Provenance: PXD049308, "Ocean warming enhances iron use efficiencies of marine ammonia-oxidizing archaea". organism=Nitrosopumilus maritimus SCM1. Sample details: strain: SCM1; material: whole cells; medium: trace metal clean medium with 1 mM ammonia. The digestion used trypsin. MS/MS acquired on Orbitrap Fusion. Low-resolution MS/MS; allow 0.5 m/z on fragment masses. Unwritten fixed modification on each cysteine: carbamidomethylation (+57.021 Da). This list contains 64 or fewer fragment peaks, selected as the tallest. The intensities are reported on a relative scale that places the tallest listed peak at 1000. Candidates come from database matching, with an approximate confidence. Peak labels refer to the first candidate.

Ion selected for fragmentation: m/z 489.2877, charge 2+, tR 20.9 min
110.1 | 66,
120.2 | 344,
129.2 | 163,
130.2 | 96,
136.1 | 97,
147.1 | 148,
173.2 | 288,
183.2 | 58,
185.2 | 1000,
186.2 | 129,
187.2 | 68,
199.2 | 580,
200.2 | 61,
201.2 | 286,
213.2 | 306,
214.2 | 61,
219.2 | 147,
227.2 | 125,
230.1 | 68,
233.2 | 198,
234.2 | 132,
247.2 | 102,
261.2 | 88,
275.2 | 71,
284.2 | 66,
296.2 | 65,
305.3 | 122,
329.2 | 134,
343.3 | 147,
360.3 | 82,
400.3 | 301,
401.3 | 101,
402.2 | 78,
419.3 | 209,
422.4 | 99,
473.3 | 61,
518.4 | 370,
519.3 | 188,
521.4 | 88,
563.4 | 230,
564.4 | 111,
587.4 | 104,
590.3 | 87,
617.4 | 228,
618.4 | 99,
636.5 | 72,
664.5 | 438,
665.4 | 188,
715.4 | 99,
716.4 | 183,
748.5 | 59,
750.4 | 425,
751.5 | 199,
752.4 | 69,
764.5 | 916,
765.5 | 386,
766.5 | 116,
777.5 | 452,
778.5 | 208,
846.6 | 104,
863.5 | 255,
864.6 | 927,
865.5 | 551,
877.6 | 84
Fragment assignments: y1 (147.1), y3 (343.3), y4 (400.3), y5 (563.4), y6 (664.5), y7 (777.5), y8 (864.6), b2 (201.2), y1-H2O (129.2), y8-H2O (846.6), b2-H2O (183.2), b3-H2O (296.2), b6-H2O (617.4), a2 (173.2), Y immonium (136.1), y4 M+1 (401.3), y5 M+1 (564.4), b6-H2O M+1 (618.4), y6 M+1 (665.4), y7 M+1 (778.5), y8 M+1 (865.5)
Peptide call: ISLTYGPVK (near certain, 99%)
Chemical formula: C46H76N10O13 | Cleavages seen: 7 of 8 | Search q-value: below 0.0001 | From protein: histidine kinase (Nmar_1766, A9A3W2) | Residues: 501-509 | Precursor neutral mass: 976.561 Da | Stretches of unproven order: P7-V8